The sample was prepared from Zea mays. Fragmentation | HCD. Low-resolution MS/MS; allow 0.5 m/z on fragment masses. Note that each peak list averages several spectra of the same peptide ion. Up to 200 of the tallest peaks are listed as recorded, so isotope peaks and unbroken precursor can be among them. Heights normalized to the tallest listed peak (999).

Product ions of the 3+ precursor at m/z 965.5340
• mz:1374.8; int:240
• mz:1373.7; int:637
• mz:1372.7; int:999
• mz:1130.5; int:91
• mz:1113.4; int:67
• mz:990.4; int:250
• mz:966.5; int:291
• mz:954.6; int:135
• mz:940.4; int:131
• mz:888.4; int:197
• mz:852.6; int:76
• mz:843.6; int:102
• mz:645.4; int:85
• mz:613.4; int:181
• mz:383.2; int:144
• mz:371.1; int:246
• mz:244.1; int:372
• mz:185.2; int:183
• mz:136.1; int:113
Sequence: ISGIVDSPNAVATIAIPTAIFDQDIKPK
Certainty: probable
Modifications: none
Molecular formula: C131H216N32O41
Theoretical neutral mass: 2893.5801 Da
Matched intensity: 64%
Backbone bonds with an ion: 7 of 27
Order taken from the database: I1-I4, V5-A10, V11-T13, I14-I16, P17-I20, D22-K26, P27-K28
Fragment matches: y2 (244.1) | y7 (843.6) | y8 (990.4) | y12 (1372.7) | b4 (371.1) | b10 (954.6) | b13^2 (613.4) | y12+i (1373.7)